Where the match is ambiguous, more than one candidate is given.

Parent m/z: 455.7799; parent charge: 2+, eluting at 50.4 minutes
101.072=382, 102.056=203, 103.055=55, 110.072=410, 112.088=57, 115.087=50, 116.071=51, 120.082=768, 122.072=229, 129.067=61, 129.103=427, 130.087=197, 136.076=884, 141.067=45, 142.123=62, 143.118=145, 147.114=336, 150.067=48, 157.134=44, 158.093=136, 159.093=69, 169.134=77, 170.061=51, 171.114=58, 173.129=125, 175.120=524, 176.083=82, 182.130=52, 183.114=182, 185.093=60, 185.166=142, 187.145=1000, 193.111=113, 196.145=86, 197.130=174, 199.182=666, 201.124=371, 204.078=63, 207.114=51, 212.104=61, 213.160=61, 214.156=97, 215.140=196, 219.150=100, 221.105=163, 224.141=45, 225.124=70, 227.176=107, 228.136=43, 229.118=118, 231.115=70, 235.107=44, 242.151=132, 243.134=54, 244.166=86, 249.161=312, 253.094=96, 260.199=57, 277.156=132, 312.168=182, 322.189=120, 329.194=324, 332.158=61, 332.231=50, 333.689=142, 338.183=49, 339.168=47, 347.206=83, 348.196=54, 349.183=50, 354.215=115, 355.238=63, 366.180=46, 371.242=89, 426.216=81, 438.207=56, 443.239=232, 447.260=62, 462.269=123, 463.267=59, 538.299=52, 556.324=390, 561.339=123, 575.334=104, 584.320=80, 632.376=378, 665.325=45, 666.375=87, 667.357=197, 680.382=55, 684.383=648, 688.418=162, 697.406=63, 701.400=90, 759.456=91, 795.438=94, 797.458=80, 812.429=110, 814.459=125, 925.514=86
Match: LIQLNPGR, confident
Modified residues: none | Formula: C40H71N13O11 | Calculated mass: 909.5396 Da | Mass error: +6.2 ppm | Explained intensity: 25% | Cleavages seen: 5 of 7 | Protein: Uncharacterized protein (CAALFM_C405310WA, A0A1D8PMA4) | Protein positions: 102-109 | Neutral mass: 909.545 Da | Order taken from the database: P6-G7
Annotated peaks:
101.072 → immonium Q
112.088 → immonium R-NH3
158.093 → y1-NH3
175.120 → y1
199.182 → a2
227.176 → b2
312.168 → y3-NH3
329.194 → y3
355.238 → b3
426.216 → y4-NH3
443.239 → y4
556.324 → y5
667.357 → y6-NH3
684.383 → y6
Probable co-eluting peptide: TLEVLDIHDGKK (3+, m/z 456.59): y1 147.114, b2 215.140, y3 332.231, y4 447.260, y5 584.320, y6 697.406, y7 812.429, y8 925.514

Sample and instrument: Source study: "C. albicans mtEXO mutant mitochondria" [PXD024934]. Sample source (organism): Candida albicans. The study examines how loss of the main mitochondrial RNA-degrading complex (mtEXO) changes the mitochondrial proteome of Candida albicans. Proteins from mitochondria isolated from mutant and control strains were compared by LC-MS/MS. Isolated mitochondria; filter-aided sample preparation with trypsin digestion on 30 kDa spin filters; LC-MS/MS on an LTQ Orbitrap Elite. Digested with trypsin. The mass spectrometer used was LTQ Orbitrap Elite, with HCD as the fragmentation method.